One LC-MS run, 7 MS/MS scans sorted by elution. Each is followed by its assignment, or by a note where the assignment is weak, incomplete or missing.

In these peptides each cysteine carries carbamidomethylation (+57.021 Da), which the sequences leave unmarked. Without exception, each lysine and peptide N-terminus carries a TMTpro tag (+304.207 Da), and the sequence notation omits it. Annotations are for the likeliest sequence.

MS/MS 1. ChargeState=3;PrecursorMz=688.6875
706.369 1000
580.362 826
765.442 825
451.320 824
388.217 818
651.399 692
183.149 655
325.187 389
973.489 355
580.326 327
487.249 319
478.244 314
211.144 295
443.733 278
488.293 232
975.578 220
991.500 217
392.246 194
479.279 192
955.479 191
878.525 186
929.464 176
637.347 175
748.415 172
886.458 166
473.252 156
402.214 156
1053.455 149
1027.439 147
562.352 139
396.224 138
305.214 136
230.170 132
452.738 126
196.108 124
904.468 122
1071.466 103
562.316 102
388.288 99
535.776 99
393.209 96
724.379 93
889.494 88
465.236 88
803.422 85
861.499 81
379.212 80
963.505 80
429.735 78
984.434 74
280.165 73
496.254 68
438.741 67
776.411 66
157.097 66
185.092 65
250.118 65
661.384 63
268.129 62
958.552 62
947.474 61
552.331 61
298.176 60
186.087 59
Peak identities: int SP-CO at 157.097; int PL-CO at 183.149; int SP at 185.092; int NA at 186.087; int PL at 211.144; int SPL-H2O at 280.165; int SPL at 298.176; intact tag at 305.214; int PLN at 325.187; b(1)+ at 392.246; int PLNA at 396.224; y(1)+ at 451.320; b(2)+ at 479.279; y(6)++ at 488.293; a(3)+ at 552.331; b(3)-H2O+ at 562.316; y(2)-H2O+ at 562.352; b(3)+ at 580.326; y(2)+ at 580.362; b(4)+ at 637.347; y(3)+ at 651.399; b(5)-H3PO4+ at 706.369; y(4)-NH3+ at 748.415; y(4)+ at 765.442; b(6)-H3PO4+ at 803.422; y(5)-NH3+ at 861.499; y(5)+ at 878.525; b(7)-H3PO4+ at 904.468; y(6)-NH3+ at 958.552; y(6)+ at 975.578; b(7)-H2O+ at 984.434; b(8)-H3PO4+ at 991.500; b(8)-H2O+ at 1071.466
Candidate: SSTGS[+79.9663]PTSPLNAEK (confidence 0.98)
Calculated mass: 2063.0433 Da

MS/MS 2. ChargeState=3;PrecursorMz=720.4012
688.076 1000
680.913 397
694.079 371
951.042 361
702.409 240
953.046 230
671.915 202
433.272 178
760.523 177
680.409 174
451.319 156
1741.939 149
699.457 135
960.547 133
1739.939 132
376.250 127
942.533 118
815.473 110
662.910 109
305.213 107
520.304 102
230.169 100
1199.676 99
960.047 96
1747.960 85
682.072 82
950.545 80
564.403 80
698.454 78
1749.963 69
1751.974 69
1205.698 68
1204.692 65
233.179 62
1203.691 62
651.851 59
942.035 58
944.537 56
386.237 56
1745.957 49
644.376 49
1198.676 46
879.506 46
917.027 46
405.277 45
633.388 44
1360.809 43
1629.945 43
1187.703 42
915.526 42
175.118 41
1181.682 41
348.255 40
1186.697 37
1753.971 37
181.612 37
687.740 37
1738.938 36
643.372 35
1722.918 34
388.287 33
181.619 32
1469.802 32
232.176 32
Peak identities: intact tag at 305.213; a(1)+ at 405.277; b(1)+ at 433.272; y(1)+ at 451.319; b(2)+ at 520.304; y(2)+ at 564.403; b(3)+ at 633.388; y(9)++ at 680.409; precursor-H3PO4+++ at 687.740; b(4)-H3PO4+ at 702.409; y(4)+ at 760.523
Candidate: QSLS[+79.9663]PMSQRPVLK (confidence 0.99)
Calculated mass: 2158.1831 Da

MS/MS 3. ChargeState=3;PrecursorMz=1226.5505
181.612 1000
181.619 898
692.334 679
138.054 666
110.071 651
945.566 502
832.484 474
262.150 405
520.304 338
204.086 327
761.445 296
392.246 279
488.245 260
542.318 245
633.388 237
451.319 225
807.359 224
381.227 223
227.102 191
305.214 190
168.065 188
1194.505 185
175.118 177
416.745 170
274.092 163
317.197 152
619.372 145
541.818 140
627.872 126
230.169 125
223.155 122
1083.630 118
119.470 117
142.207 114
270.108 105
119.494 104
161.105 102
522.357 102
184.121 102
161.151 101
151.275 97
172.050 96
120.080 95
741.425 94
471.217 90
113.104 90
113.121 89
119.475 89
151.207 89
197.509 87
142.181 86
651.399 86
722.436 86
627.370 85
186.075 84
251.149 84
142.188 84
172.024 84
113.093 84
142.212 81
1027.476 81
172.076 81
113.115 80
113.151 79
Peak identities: imm(H) at 110.071; imm(F) at 120.080; y(1)+ at 175.118; y(2)+ at 262.150; int PGD at 270.108; intact tag at 305.214; b(1)+ at 392.246; y(4)-NH3+ at 471.217; y(4)+ at 488.245; b(2)+ at 520.304; b(7)++ at 541.818; b(3)+ at 633.388; y(6)+ at 692.334; b(4)+ at 761.445; y(7)+ at 807.359; b(5)+ at 832.484; b(6)+ at 945.566
Candidate: SQLQALHIGLDS[+79.9663]SSIGS[+79.9663]GPGDAEADDGFPESR (confidence 0.20); alternatively SQLQALHIGLDSS[+79.9663]SIGS[+79.9663]GPGDAEADDGFPESR (confidence 0.15); alternatively SQLQALHIGLDS[+79.9663]S[+79.9663]SIGSGPGDAEADDGFPESR (confidence 0.15); alternatively SQLQALHIGLDSSS[+79.9663]IGS[+79.9663]GPGDAEADDGFPESR (confidence 0.15)
The site of the modification is ambiguous.

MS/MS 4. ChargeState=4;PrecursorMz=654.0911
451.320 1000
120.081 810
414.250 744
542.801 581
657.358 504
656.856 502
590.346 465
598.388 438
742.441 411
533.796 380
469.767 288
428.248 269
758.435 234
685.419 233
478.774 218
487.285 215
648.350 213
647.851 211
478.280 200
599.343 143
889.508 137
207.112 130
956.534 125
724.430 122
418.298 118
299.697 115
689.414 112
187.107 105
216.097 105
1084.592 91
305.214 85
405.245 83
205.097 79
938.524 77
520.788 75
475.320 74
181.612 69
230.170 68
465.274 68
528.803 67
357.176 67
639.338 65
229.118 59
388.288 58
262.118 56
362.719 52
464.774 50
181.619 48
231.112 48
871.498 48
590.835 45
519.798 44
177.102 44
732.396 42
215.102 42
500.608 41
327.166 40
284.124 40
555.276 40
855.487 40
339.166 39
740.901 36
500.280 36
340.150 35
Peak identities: imm(F) at 120.081; int FG-CO at 177.102; int VS at 187.107; int FG at 205.097; int DV at 215.102; int SQ at 216.097; int ID at 229.118; y(2)++ at 299.697; intact tag at 305.214; int PTQ at 327.166; int QID at 357.176; y(4)-H2O++ at 362.719; b(1)+ at 418.298; y(1)+ at 451.320; b(2)+ at 475.320; y(6)-H2O++ at 500.280; int PTQID at 555.276; b(3)+ at 590.346; y(2)+ at 598.388; y(3)+ at 685.419; b(4)+ at 689.414; y(4)-H2O+ at 724.430; y(4)+ at 742.441; b(5)-H3PO4+ at 758.435; b(6)-H3PO4+ at 855.487; y(5)-H2O+ at 871.498; y(5)+ at 889.508; b(7)-H3PO4+ at 956.534; b(8)-H3PO4+ at 1084.592
Candidate: LGDVS[+79.9663]PTQIDVSQFGSFK (confidence 0.99)
Calculated mass: 2612.3384 Da

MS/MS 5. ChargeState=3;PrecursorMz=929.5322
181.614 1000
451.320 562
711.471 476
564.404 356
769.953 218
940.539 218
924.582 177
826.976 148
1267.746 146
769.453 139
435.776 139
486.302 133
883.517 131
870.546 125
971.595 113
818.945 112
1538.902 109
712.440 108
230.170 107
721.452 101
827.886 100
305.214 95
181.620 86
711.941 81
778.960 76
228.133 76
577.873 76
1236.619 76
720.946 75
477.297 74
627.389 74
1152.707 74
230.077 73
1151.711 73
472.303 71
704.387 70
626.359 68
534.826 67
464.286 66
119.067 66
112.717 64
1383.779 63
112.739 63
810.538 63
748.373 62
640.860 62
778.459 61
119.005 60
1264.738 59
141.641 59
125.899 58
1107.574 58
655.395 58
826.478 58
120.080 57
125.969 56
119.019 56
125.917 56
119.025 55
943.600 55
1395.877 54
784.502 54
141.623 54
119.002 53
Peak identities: imm(F) at 120.080; intact tag at 305.214; b(5)-H3PO4++ at 435.776; y(1)+ at 451.320; b(6)-H3PO4++ at 486.302; b(7)-H3PO4++ at 534.826; y(2)+ at 564.404; b(10)-H3PO4++ at 655.395; b(10)++ at 704.387; y(3)+ at 711.471; b(11)-H3PO4++ at 711.941; b(11)-H3PO4++ M+1 at 712.440; b(12)-H3PO4++ at 769.453; b(12)-H3PO4++ M+1 at 769.953; b(4)-NH3+ at 784.502; y(4)+ at 810.538; b(13)-H3PO4++ at 826.478; b(5)-H3PO4+ at 870.546; y(5)+ at 924.582; b(6)-H3PO4+ at 971.595; y(7)+ at 1151.711; y(7)+ M+1 at 1152.707
Candidate: INRLS[+79.9663]TPIAGLDNINVFLK (confidence 0.95)
Calculated mass: 2785.5752 Da

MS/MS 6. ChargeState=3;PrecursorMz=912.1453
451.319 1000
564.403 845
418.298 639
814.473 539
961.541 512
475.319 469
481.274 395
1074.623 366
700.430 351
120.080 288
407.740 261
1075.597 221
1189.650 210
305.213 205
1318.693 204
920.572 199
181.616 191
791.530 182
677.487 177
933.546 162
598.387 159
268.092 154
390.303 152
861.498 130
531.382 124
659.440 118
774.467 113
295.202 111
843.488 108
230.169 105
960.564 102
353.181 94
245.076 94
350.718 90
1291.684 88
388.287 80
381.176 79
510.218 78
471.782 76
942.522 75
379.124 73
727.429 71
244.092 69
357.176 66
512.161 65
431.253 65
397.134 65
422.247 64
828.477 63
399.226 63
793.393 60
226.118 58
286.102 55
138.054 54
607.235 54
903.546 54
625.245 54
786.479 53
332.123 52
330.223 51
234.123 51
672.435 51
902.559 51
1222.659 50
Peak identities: imm(F) at 120.080; int PQ at 226.118; int EN at 244.092; int DE at 245.076; intact tag at 305.213; int IEN at 357.176; a(1)+ at 390.303; b(1)+ at 418.298; y(1)+ at 451.319; b(2)+ at 475.319; y(2)+ at 564.403; a(4)+ at 672.435; y(3)+ at 677.487; b(4)+ at 700.430; a(5)+ at 786.479; y(4)+ at 791.530; b(5)+ at 814.473; y(5)-H2O+ at 902.559; y(5)-NH3+ at 903.546; y(5)+ at 920.572; a(6)+ at 933.546; b(6)+ at 961.541; b(7)+ at 1074.623; b(8)+ at 1189.650; b(9)+ at 1318.693
Candidate: LGPQNFIDETS[+79.9663]DIENLLK (confidence 0.75); alternatively LGPQNFIDET[+79.9663]SDIENLLK (confidence 0.25)
The site of the modification is ambiguous.

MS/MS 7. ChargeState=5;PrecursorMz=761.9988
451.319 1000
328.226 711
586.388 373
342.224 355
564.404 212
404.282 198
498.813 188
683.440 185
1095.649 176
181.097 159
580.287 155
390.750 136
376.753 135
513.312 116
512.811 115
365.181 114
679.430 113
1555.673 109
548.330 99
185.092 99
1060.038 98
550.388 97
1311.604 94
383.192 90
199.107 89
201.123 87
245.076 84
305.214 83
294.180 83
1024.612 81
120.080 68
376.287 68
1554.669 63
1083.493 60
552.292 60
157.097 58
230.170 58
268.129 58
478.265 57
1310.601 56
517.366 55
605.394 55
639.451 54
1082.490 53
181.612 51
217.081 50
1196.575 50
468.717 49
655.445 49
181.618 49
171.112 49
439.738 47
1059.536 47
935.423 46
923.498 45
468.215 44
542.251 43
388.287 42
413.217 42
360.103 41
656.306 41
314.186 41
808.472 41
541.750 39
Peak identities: imm(F) at 120.080; intact tag at 305.214; int DED at 360.103; a(1)+ at 376.287; int PSPT at 383.192; b(1)+ at 404.282; int PPFA at 413.217; y(1)+ at 451.319; b(2)+ at 517.366; y(2)+ at 564.404; int PPTFH at 580.287; b(3)-H3PO4+ at 586.388; y(3)+ at 679.430; b(4)-H3PO4+ at 683.440; y(4)+ at 808.472; y(5)+ at 923.498; b(7)-H3PO4+ at 1024.612; y(15)++ at 1059.536; y(15)++ M+1 at 1060.038; b(8)-H3PO4+ at 1095.649
Candidate: VIS[+79.9663]PPPFAPSPTLPPTFHPEEFLDEDLK (confidence 0.90)
Calculated mass: 3804.9553 Da

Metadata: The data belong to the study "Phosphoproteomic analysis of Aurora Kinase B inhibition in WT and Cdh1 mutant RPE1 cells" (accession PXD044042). Organism(s): Homo sapiens. The sample: strain: RPE1; material: cells; tmt mix: wild type and Cdh1 mutant, barasertib and untreated. The protease here was trypsin. Data were collected with HCD fragmentation on Orbitrap Eclipse.